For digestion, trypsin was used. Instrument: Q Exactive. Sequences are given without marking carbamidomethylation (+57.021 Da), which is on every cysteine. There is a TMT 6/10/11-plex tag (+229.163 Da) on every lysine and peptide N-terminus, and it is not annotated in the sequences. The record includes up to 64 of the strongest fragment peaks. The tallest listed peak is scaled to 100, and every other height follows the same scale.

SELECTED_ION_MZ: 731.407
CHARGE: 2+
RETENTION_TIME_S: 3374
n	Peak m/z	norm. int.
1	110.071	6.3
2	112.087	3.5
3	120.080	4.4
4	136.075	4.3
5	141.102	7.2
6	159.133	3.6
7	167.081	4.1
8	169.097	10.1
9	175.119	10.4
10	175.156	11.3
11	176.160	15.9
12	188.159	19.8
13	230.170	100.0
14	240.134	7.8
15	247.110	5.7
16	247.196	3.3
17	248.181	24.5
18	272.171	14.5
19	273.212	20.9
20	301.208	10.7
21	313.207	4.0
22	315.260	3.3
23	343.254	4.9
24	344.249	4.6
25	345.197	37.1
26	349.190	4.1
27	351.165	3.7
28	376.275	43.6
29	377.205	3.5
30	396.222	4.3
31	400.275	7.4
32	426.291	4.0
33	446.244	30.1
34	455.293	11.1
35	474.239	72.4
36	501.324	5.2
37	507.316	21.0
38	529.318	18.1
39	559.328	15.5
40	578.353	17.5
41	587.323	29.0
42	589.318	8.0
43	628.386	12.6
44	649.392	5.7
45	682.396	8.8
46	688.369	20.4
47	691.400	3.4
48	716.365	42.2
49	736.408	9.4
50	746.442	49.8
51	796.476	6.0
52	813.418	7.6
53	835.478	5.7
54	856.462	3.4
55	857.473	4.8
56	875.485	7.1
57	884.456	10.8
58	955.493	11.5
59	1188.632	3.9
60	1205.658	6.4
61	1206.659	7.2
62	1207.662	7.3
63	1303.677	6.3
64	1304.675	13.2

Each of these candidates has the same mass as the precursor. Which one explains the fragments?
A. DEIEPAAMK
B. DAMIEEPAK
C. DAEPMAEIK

A, which is DEIEPAAMK. Ion matches (b and y): 13 for A, 2 for B and 2 for C.

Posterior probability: 0.99
Annotated peaks:
230.170	cleaved tag
474.239	b2
746.442	y5
376.275	y1
716.365	b4
345.197	b1
446.244	a2
587.323	b3
507.316	y2
688.369	a4
578.353	y3
559.328	a3
955.493	b7
884.456	b6
169.097	internal-PA
240.134	internal-PAA
813.418	b5
141.102	internal-PA-CO
875.485	y6
649.392	y4
857.473	y6-H2O
856.462	a6